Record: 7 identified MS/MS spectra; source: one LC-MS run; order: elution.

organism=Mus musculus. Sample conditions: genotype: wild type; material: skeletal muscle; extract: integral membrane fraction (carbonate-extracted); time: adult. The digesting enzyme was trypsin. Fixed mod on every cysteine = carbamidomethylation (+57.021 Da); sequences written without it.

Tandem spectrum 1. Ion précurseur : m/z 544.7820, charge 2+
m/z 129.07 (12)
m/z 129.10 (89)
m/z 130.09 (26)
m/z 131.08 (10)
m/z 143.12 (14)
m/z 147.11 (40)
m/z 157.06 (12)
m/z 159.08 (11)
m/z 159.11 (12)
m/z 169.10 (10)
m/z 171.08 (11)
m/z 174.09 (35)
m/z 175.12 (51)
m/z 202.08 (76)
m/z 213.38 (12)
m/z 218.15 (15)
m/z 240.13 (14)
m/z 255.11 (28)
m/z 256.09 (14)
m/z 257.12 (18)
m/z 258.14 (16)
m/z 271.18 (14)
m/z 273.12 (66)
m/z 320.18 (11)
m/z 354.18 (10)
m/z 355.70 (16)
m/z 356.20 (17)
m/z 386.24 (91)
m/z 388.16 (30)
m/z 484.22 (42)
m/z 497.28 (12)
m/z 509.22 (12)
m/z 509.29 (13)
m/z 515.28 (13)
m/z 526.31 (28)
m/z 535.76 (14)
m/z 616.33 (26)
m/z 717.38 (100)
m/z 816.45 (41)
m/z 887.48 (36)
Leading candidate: NSAVTTEPAAK, very high
Peak annotations:
mz,ion
129.10,y(1)-18
130.09,y(1)-17
131.08,SA-28 internal
147.11,y(1)
159.08,SA internal
169.10,PA internal
174.09,a(2)
202.08,b(2)
218.15,y(2)
240.13,PAA internal
255.11,b(3)-18
256.09,b(3)-17
258.14,y(5)^2
273.12,b(3)
354.18,b(4)-18
386.24,y(4)
515.28,y(5)
616.33,y(6)
717.38,y(7)
816.45,y(8)
887.48,y(9)

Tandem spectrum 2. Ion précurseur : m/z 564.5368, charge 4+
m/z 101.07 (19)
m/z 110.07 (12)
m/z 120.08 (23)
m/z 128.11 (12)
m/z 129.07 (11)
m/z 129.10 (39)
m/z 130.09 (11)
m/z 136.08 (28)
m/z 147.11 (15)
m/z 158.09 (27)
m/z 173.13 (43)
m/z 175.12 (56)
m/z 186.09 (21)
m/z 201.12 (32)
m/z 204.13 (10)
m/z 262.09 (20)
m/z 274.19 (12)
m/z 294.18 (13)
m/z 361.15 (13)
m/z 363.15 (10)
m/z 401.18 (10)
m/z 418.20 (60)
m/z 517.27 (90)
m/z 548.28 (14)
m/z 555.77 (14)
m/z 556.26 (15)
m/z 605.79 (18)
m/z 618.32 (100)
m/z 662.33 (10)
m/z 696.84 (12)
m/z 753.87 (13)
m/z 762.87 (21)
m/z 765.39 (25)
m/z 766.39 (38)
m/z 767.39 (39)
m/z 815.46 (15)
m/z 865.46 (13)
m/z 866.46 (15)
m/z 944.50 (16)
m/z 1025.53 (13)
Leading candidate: VTDADNKHSLELSNLTVQDR, high
Peak annotations:
mz,ion
101.07,immonium Q
110.07,immonium H
158.09,y(1)-17
173.13,a(2)
175.12,y(1)
201.12,b(2)
401.18,y(3)-17
418.20,y(3)
517.27,y(4)
605.79,b(11)^2
618.32,y(5)
662.33,b(12)^2
696.84,b(13)-18^2
753.87,b(14)-18^2
762.87,b(14)^2

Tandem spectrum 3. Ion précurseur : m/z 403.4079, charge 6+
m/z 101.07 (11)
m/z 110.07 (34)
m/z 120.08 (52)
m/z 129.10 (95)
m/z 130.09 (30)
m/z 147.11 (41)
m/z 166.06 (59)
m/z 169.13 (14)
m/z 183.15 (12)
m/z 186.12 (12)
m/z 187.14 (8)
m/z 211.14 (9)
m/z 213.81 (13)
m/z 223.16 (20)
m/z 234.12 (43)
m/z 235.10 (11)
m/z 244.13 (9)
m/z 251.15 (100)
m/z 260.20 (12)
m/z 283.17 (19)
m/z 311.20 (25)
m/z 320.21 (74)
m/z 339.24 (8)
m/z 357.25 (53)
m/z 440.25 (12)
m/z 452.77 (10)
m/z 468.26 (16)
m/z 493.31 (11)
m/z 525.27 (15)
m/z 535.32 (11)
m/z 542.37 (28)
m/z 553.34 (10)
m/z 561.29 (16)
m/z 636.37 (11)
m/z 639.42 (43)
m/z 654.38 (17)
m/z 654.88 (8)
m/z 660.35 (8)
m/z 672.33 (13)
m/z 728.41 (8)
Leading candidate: IHPVDKLTIQGLKDFAPGKPLK, high
Peak annotations:
mz,ion
101.07,immonium Q
110.07,immonium H
120.08,immonium F
129.10,y(1)-18
130.09,y(1)-17
147.11,y(1)
183.15,PL-28 internal
186.12,GK internal
211.14,PL internal
213.81,y(6)^3
223.16,a(2)
244.13,DK internal
251.15,b(2)
260.20,y(2)
283.17,PGK internal
320.21,y(6)^2
339.24,y(3)-18
357.25,y(3)
440.25,PVDK internal
452.77,b(8)^2
493.31,PGKPL internal
542.37,y(5)
553.34,PVDKL internal
639.42,y(6)
654.38,PVDKLT internal

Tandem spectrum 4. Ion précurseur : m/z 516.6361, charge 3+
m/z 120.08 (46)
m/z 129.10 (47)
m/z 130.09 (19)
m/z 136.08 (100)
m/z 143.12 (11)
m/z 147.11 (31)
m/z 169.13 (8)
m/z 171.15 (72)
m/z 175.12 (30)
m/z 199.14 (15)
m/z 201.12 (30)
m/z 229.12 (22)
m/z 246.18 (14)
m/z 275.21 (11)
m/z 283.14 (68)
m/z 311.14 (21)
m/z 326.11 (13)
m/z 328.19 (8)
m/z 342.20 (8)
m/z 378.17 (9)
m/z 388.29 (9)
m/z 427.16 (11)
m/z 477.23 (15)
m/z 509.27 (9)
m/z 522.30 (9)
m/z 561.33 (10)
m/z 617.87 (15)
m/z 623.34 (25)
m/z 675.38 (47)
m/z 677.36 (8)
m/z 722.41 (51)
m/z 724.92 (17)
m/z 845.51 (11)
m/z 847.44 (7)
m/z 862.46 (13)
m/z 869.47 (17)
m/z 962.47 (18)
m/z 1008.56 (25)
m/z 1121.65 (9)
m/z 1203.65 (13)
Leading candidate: VVDLLYWRDIKK, very high
Peak annotations:
mz,ion
129.10,y(1)-18
130.09,y(1)-17
136.08,immonium Y
147.11,y(1)
171.15,a(2)
199.14,b(2)
201.12,DL-28 internal
229.12,DL internal
275.21,y(2)
328.19,VDL internal
342.20,DLL internal
388.29,y(3)
561.33,y(8)^2
617.87,y(9)^2
675.38,y(10)^2
724.92,y(11)^2
1008.56,y(7)
1121.65,y(8)

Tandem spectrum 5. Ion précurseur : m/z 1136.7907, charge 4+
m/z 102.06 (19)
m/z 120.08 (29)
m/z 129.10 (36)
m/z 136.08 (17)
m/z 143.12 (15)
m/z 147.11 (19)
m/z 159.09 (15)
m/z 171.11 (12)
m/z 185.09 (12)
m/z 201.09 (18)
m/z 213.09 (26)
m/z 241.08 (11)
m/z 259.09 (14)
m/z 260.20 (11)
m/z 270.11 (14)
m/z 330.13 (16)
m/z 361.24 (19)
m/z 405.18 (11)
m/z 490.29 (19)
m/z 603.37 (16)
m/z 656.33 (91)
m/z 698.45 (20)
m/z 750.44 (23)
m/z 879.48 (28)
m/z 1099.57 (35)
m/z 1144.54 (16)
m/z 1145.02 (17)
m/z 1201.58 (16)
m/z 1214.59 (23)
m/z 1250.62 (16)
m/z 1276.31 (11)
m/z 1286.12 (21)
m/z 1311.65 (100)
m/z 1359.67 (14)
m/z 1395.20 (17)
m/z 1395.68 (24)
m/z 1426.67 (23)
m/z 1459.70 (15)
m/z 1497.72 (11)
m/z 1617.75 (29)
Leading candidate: KLKPESMYETWEDDLDGIHIVAFAEEADPDGYEFLETLK, high
Peak annotations:
mz,ion
102.06,immonium E
120.08,immonium F
129.10,y(1)-18
136.08,immonium Y
143.12,GI-28 internal
147.11,y(1)
159.09,immonium W
171.11,GI internal
185.09,DP-28 internal
201.09,AE internal
213.09,DP internal
241.08,EE-18 internal
259.09,EE internal
260.20,y(2)
270.11,PDG internal
330.13,AEE internal
361.24,y(3)
490.29,y(4)
603.37,y(5)
656.33,y(11)^2
750.44,y(6)
879.48,y(7)
1099.57,y(9)
1144.54,b(19)^2
1214.59,y(10)
1250.62,b(21)^2
1286.12,b(22)^2
1311.65,y(11)
1359.67,b(23)^2
1426.67,y(12)
1459.70,b(25)^2
1497.72,y(13)

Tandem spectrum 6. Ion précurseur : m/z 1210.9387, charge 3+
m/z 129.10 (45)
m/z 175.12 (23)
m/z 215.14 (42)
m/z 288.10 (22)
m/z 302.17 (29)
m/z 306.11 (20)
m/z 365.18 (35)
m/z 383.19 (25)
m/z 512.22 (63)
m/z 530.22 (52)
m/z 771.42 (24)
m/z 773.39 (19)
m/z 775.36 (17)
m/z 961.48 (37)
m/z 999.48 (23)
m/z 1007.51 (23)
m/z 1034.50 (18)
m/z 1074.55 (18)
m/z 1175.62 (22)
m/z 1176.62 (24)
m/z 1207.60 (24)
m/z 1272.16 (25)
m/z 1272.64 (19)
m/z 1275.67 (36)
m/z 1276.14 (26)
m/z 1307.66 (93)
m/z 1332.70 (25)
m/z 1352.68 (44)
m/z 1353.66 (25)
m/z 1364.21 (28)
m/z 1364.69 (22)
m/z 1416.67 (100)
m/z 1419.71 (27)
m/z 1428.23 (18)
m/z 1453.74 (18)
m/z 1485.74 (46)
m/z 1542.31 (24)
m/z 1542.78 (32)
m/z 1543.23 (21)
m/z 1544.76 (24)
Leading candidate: EIGTM[+15.9949]IDQIAETLWEQVLKPLGDNLM[+15.9949]EENIR, high
Peak annotations:
mz,ion
175.12,y(1)
215.14,a(2)
288.10,GTM[+15.9949]-18 internal
306.11,GTM[+15.9949] internal
383.19,b(4)-18
530.22,b(5)-18
999.48,b(9)-18
1007.51,y(17)^2
1034.50,y(8)
1175.62,y(20)-64^2
1207.60,y(20)^2
1272.16,y(21)^2
1307.66,y(22)^2
1352.68,y(12)-64
1364.21,y(23)^2
1416.67,y(12)
1419.71,y(24)-17^2
1428.23,y(24)^2
1453.74,y(25)-64^2
1485.74,y(25)^2
1542.31,y(26)^2
1544.76,y(13)

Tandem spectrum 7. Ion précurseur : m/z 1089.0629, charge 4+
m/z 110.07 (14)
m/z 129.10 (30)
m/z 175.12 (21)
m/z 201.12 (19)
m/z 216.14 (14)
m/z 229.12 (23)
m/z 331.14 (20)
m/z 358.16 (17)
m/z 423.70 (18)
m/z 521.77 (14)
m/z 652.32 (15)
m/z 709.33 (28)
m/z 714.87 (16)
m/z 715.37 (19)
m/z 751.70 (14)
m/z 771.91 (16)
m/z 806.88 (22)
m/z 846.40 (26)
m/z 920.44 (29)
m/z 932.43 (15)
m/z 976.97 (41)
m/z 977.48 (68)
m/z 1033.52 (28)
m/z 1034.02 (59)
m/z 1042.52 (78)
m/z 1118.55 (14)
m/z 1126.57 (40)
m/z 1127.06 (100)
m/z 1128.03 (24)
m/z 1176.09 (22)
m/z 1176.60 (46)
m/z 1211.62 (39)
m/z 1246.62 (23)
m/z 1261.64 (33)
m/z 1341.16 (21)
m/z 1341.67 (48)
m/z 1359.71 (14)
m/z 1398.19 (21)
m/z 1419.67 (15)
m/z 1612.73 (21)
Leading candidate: LDEFGEQLSKVISLICVAVWLINIGHFNDPVHGGSWFR, high
Peak annotations:
mz,ion
110.07,immonium H
175.12,y(1)
201.12,a(2)
216.14,SK internal
229.12,b(2)
331.14,CVA internal
358.16,b(3)
423.70,y(7)^2
521.77,y(9)^2
652.32,y(5)
709.33,y(6)
714.87,b(13)-18^2
715.37,b(13)-17^2
771.91,b(14)-17^2
806.88,y(14)^2
846.40,y(7)
920.44,y(16)^2
932.43,b(8)
976.97,y(17)^2
977.48,y(17)^2 isotope
1033.52,y(18)^2
1034.02,y(18)^2 isotope
1042.52,y(9)
1126.57,y(19)^2
1127.06,y(19)^2 isotope
1176.09,y(20)^2
1176.60,y(20)^2 isotope
1211.62,y(21)^2
1246.62,b(11)
1341.16,y(23)^2
1341.67,y(23)^2 isotope
1359.71,b(12)
1612.73,y(14)